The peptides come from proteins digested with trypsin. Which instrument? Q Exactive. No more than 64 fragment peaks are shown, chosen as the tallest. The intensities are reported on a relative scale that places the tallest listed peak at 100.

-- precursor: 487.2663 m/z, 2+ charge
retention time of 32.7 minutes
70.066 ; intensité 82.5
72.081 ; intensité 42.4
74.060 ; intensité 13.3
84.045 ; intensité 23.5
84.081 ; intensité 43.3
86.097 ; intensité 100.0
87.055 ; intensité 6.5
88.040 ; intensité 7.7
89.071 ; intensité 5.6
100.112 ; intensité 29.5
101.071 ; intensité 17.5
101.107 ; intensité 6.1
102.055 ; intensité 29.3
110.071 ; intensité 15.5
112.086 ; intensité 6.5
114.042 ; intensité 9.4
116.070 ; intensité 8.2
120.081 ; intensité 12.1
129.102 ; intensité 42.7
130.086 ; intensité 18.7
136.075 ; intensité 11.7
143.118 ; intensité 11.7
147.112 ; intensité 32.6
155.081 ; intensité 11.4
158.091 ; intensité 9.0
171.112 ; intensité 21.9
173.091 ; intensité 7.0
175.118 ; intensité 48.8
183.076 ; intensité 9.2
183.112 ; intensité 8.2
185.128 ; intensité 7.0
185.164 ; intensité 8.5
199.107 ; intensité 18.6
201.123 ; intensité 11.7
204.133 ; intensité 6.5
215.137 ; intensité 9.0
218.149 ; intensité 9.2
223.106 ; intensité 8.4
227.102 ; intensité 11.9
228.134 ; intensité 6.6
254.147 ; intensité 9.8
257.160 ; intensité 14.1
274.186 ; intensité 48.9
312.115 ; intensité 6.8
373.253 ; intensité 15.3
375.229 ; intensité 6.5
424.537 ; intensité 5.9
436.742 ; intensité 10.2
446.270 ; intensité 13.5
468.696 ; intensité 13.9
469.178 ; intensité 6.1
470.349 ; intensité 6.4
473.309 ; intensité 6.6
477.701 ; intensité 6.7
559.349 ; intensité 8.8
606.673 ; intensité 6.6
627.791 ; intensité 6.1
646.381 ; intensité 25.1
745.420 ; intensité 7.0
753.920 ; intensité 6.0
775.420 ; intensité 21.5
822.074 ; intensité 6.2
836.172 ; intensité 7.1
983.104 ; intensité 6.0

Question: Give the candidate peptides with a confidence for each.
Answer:
1. TPESLASIR: high

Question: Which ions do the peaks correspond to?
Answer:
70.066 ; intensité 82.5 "P immonium"
72.081 ; intensité 42.4 "?"
74.060 ; intensité 13.3 "a1"
84.045 ; intensité 23.5 "E-18 immonium"
84.081 ; intensité 43.3 "?"
86.097 ; intensité 100.0 "L/I immonium"
87.055 ; intensité 6.5 "?"
88.040 ; intensité 7.7 "?"
89.071 ; intensité 5.6 "?"
100.112 ; intensité 29.5 "?"
101.071 ; intensité 17.5 "?"
101.107 ; intensité 6.1 "?"
102.055 ; intensité 29.3 "E immonium"
110.071 ; intensité 15.5 "?"
112.086 ; intensité 6.5 "R-17 immonium"
114.042 ; intensité 9.4 "?"
116.070 ; intensité 8.2 "?"
120.081 ; intensité 12.1 "?"
129.102 ; intensité 42.7 "?"
130.086 ; intensité 18.7 "?"
136.075 ; intensité 11.7 "?"
143.118 ; intensité 11.7 "?"
147.112 ; intensité 32.6 "?"
155.081 ; intensité 11.4 "?"
158.091 ; intensité 9.0 "y1-17"
171.112 ; intensité 21.9 "a2"
173.091 ; intensité 7.0 "?"
175.118 ; intensité 48.8 "y1"
183.076 ; intensité 9.2 "?"
183.112 ; intensité 8.2 "?"
185.128 ; intensité 7.0 "?"
185.164 ; intensité 8.5 "?"
199.107 ; intensité 18.6 "b2"
201.123 ; intensité 11.7 "?"
204.133 ; intensité 6.5 "?"
215.137 ; intensité 9.0 "?"
218.149 ; intensité 9.2 "?"
223.106 ; intensité 8.4 "?"
227.102 ; intensité 11.9 "?"
228.134 ; intensité 6.6 "?"
254.147 ; intensité 9.8 "?"
257.160 ; intensité 14.1 "?"
274.186 ; intensité 48.9 "?"
312.115 ; intensité 6.8 "?"
373.253 ; intensité 15.3 "?"
375.229 ; intensité 6.5 "y3"
424.537 ; intensité 5.9 "?"
436.742 ; intensité 10.2 "y8^2"
446.270 ; intensité 13.5 "y4"
468.696 ; intensité 13.9 "?"
469.178 ; intensité 6.1 "?"
470.349 ; intensité 6.4 "?"
473.309 ; intensité 6.6 "?"
477.701 ; intensité 6.7 "?"
559.349 ; intensité 8.8 "y5"
606.673 ; intensité 6.6 "?"
627.791 ; intensité 6.1 "?"
646.381 ; intensité 25.1 "y6"
745.420 ; intensité 7.0 "?"
753.920 ; intensité 6.0 "?"
775.420 ; intensité 21.5 "y7"
822.074 ; intensité 6.2 "?"
836.172 ; intensité 7.1 "?"
983.104 ; intensité 6.0 "?"

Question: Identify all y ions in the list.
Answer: y1, y3, y4, y5, y6, y7 and y8.

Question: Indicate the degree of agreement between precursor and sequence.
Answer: The expected m/z is 487.2693, making the error -6.1 ppm.

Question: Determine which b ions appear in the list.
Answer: b2.

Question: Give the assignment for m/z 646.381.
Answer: m/z 646.381 is identified as y6, representing the last 6 residues (SLASIR), charge 1+.